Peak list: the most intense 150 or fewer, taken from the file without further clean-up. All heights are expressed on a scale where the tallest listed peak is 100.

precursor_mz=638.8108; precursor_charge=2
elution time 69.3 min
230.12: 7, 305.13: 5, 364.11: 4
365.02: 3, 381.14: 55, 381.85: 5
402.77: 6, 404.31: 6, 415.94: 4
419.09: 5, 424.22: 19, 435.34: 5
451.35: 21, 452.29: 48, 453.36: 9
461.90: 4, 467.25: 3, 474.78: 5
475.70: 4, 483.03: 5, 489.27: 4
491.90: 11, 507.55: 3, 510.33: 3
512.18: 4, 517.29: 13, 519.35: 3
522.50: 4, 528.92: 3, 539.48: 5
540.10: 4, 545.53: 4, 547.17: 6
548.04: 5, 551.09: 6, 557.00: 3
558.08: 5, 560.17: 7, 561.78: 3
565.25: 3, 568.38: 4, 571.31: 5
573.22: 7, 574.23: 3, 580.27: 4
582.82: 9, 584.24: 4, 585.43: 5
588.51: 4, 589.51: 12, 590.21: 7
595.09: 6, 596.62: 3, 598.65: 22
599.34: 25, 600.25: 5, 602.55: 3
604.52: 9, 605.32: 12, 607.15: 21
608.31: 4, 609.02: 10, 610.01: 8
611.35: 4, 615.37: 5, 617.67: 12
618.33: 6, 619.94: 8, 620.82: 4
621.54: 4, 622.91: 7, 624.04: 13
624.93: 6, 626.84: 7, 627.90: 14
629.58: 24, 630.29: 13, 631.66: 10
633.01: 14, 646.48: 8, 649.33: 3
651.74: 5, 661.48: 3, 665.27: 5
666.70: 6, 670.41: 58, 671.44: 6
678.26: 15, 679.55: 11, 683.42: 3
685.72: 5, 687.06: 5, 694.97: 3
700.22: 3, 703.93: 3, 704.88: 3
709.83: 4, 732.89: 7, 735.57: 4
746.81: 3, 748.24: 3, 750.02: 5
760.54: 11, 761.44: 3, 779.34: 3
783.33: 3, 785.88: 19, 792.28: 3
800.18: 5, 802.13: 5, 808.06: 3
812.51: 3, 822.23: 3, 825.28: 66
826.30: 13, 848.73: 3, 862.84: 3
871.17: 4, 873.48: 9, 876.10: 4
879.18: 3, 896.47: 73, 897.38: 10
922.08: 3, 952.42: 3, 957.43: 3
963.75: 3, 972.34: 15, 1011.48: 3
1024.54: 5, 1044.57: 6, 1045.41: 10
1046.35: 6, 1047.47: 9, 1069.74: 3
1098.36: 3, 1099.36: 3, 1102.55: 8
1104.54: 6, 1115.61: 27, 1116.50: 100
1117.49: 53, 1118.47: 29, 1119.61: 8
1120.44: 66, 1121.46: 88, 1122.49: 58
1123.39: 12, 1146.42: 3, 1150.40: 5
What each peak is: 364.11 is y3-NH3 | 381.14 is y3 | 424.22 is a1 | 452.29 is b1 | 453.36 is b1 13C | 571.31 is a2 | 590.21 is y5-NH3 | 599.34 is b2 | 600.25 is b2 13C | 607.15 is y5 | 608.31 is y5 13C | 670.41 is b3 | 671.44 is b3 13C | 678.26 is y6 | 825.28 is y7 | 826.30 is y7 13C | 896.47 is b5 | 897.38 is b5 13C | 1045.41 is b6 | 1046.35 is b6 13C | 1102.55 is b7
Best match: [TMTpro]-FFAPEC[Methylthio]GR
Estimated confidence: 0.95
PTMs: a TMTpro tag on the N-terminus and methylthio (MMTS) blocking on C6 | Chemical formula: C51[13C]7H86N12[15N]2O14S2 | Calculated mass: 1275.6065 Da | Mass error: +0.4 ppm | Explained intensity: 29% | Backbone bonds with an ion: 6 of 7 | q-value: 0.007 | Protein match: PDZ and LIM domain protein 5 (PDLIM5, Q96HC4) | Residues: 474-481 | Protein's organism: Homo sapiens | Precursor neutral mass: 1275.607 Da

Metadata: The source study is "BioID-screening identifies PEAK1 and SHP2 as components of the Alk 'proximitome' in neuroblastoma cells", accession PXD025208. This one is from Homo sapiens. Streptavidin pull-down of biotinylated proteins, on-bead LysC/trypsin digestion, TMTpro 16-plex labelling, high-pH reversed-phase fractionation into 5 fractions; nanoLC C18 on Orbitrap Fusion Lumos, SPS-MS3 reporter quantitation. Conditions of this sample: strain: neuroblastoma cell line expressing inducible ALK-BirA*; material: cells; extract: streptavidin pull-down of biotinylated proteins. Enzyme: trypsin. Which instrument and fragmentation? Orbitrap Fusion Lumos and CID. Fragment masses are of low resolution, good to about 0.5 m/z.